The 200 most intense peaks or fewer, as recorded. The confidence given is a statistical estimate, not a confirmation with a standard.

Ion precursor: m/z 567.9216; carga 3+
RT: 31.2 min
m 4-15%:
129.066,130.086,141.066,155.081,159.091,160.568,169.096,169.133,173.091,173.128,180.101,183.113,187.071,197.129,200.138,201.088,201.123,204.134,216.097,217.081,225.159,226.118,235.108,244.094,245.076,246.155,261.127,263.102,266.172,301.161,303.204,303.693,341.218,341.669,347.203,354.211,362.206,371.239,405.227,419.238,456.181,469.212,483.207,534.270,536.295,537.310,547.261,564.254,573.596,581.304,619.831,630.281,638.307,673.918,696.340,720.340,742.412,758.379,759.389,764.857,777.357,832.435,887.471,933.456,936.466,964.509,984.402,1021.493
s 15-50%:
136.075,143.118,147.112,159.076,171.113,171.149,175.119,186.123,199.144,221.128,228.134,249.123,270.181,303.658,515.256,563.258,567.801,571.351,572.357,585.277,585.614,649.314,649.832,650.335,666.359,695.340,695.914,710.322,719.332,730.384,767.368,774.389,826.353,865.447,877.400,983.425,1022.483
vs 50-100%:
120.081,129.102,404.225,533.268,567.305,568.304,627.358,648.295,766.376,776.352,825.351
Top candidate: GSRFDFDTGADEGTAR (prob. 0.99)
PTMs: none
Formula: C70H104N22O28
Explained intensity: 36%
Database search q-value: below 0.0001
Observed mass: 1700.743 Da
Residues the ladder does not order: G1-R3, F4-D5
Peak identities:
175.119,y1 +R
246.155,y2 +A
347.203,y3 +T
404.225,y4 +G
533.268,y5 +E
648.295,y6 +D
719.332,y7 +A
776.352,y8 +G
877.400,y9 +T
301.161,b3 +GSR
563.258,b5 +FD
710.322,b6 +F
825.351,b7 +D
983.425,b9 +TG
515.256,y5-18
630.281,y6-18
483.207,b9-18(2+)
244.094,internal GAD
120.081,imm(F)
405.227,y4 13C
534.270,y5 13C
720.340,y7 13C
777.357,y8 13C
826.353,b7 13C

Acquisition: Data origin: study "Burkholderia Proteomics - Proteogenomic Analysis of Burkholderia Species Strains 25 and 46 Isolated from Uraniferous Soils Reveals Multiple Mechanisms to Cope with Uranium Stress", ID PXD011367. Species sampled: Burkholderia sp. H5.7(2011). The sample: strain: SRS-46; genome: SAMN08567954; material: cells; treatment: uranyl nitrate; dose: 1000 µM uranium; time: 1 day; medium: 4 M medium with 0.04% yeast extract. Cleavage enzyme: trypsin. The data come from Q Exactive.